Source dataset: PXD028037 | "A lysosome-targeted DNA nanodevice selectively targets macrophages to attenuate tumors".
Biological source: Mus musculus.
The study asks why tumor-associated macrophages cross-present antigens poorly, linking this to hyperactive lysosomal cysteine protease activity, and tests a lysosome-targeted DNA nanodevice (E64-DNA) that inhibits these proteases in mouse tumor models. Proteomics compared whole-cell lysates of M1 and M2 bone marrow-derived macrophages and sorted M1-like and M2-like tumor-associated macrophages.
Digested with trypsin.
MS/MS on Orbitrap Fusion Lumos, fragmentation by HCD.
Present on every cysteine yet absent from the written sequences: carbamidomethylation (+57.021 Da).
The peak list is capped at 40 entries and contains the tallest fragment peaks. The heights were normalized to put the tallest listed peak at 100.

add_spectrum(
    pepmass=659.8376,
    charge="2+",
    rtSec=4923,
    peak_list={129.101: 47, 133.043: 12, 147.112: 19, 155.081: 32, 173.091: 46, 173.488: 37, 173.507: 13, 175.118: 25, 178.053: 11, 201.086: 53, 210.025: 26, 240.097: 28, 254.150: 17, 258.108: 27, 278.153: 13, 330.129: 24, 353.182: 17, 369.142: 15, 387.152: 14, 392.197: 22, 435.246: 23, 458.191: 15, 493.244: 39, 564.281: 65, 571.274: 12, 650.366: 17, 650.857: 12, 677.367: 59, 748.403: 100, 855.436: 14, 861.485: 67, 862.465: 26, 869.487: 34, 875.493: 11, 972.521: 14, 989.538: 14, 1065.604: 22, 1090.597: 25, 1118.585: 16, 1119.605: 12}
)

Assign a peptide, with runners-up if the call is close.
AEEQLALATNMK
ID confidence: 99%

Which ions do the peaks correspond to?
129.101 y1-H2O | 147.112 y1 | 173.091 a2 | 201.086 b2 | 240.097 internal EQ-H2O | 258.108 internal EQ | 278.153 y2 | 330.129 b3 | 369.142 internal EEQ-H2O | 387.152 internal EEQ | 392.197 y3 | 458.191 b4 | 493.244 y4 | 564.281 y5 | 571.274 b5 | 677.367 y6 | 748.403 y7 | 861.485 y8 | 972.521 y9-NH3 | 989.538 y9 | 1118.585 y10

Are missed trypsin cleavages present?
None.

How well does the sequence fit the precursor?
The error is +0.6 ppm relative to the theoretical m/z of 659.8372.